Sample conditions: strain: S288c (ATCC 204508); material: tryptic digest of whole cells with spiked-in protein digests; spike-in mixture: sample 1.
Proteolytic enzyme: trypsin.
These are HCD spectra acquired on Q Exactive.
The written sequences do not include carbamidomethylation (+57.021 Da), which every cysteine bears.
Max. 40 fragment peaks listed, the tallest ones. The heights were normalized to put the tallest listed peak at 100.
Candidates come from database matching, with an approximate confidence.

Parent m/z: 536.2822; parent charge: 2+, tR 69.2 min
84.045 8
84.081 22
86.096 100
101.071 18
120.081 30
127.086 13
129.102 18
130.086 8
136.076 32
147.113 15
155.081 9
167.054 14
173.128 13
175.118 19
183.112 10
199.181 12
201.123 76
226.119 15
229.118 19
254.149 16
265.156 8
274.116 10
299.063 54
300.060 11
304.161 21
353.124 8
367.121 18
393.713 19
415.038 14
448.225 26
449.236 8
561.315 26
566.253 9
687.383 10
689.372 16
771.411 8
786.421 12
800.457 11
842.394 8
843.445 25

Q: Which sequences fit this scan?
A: DLGPQISWR (confidence 99%)

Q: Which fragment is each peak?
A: 175.118 -> y_1 | 448.225 -> y_3 | 561.315 -> y_4 | 689.372 -> y_5 | 786.421 -> y_6 | 393.713 -> y_6++ | 843.445 -> y_7 | 229.118 -> b_2 | 201.123 -> a_2 | 127.086 -> int GP-CO | 155.081 -> int GP | 226.119 -> int PQ | 274.116 -> int SW | 84.045 -> Imm-Q-NH3 | 86.096 -> Imm-L/I | 101.071 -> Imm-Q

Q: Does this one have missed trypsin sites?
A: No site was missed.

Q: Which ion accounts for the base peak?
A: The annotation at m/z 86.096 is Imm-L/I, which stands for the immonium ion of leucine or isoleucine.

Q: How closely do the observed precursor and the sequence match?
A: Against the calculated m/z of 536.2827, the error is -1.0 ppm.

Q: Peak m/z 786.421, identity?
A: m/z 786.421 = y_6; the last 6 residues (PQISWR), charge 1+.